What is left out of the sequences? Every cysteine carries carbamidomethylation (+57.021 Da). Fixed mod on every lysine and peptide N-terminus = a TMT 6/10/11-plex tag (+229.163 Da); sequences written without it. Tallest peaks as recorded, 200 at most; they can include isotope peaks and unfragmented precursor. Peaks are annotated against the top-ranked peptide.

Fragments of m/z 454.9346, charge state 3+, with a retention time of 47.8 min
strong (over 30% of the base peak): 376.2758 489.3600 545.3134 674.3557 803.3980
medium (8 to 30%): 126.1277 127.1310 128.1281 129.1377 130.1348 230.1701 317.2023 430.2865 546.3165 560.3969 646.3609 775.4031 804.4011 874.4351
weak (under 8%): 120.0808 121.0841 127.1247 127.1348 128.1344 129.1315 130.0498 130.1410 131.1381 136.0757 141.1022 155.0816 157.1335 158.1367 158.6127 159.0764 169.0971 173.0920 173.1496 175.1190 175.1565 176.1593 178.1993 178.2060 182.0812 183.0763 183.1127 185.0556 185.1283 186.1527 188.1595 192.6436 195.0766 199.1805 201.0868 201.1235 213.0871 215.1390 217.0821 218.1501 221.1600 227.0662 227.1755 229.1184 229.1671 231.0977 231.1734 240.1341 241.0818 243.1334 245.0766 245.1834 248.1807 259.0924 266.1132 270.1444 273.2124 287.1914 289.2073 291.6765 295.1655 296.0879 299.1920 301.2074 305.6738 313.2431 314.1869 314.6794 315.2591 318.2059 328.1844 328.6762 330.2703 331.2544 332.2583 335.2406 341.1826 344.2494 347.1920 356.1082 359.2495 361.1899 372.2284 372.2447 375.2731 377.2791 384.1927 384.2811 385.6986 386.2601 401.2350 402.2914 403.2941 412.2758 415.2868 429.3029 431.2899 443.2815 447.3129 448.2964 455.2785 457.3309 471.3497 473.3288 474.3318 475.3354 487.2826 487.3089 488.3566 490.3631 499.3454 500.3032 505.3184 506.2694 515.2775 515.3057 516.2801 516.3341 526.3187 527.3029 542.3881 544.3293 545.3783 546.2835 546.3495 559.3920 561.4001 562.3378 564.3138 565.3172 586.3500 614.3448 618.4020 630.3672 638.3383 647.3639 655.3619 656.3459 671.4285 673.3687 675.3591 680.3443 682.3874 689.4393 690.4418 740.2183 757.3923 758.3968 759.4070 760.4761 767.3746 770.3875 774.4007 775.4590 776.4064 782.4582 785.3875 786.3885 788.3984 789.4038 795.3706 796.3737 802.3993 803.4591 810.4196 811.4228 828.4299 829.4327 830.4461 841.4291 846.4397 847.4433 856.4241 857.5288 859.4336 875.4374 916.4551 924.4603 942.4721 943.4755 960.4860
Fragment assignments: 376.28 -> y1; 489.36 -> y2; 245.18 -> y2++; 560.40 -> y3; 689.44 -> y4; 317.20 -> b1; 430.29 -> b2; 545.31 -> b3; 674.36 -> b4; 803.40 -> b5; 874.44 -> b6; 359.25 -> y1-NH3; 471.35 -> y2-H2O; 542.39 -> y3-H2O; 671.43 -> y4-H2O; 401.24 -> y5-NH3++; 412.28 -> b2-H2O; 527.30 -> b3-H2O; 656.35 -> b4-H2O; 785.39 -> b5-H2O; 856.42 -> b6-H2O; 289.21 -> a1; 402.29 -> a2; 646.36 -> a4; 775.40 -> a5; 846.44 -> a6; 157.13 -> int. AI-CO; 173.09 -> int. EA-CO; 183.08 -> int. EA-H2O; 185.13 -> int. AI; 201.09 -> int. EA; 201.12 -> int. LD-CO; 217.08 -> int. DE-CO; 227.07 -> int. DE-H2O; 229.12 -> int. LD; 231.10 -> int. EE-CO; 241.08 -> int. EE-H2O; 245.08 -> int. DE; 259.09 -> int. EE; 230.17 -> tag ion; 126.13 -> reporter ion; 127.12 -> reporter ion; 127.13 -> reporter ion; 127.13 -> reporter ion; 128.13 -> reporter ion; 128.13 -> reporter ion; 129.13 -> reporter ion; 129.14 -> reporter ion; 130.13 -> reporter ion; 130.14 -> reporter ion; 131.14 -> reporter ion; 158.14 -> int. AI-CO iso1; 231.17 -> tag ion iso1; 318.21 -> b1 iso1; 377.28 -> y1 iso1; 403.29 -> a2 iso1; 431.29 -> b2 iso1; 490.36 -> y2 iso1; 546.32 -> b3 iso1; 561.40 -> y3 iso1; 647.36 -> a4 iso1; 675.36 -> b4 iso1; 690.44 -> y4 iso1; 776.41 -> a5 iso1; 786.39 -> b5-H2O iso1; 804.40 -> b5 iso1; 847.44 -> a6 iso1; 875.44 -> b6 iso1
Suggested sequence: SLDEEAIK
Confidence: 99%
Modifications: only the fixed ones | Chemical formula: C54[13C]8H105N11[15N]2O20 | Calculated mass: 1361.7808 Da | Precursor neutral mass: 1361.782 Da | Order not fixed by the main ion series: none

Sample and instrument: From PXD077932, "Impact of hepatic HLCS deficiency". This sample is of Mus musculus origin. The sample: run type: fraction series; material: liver; genotype: Hlcs floxed; time: 24 h fasted; tmt mix: eGFP-injected control and iCre-injected Hlcs liver knockout; fraction: 18. The digest was prepared with trypsin. Acquisition details: instrument Orbitrap Fusion Lumos, fragmentation HCD.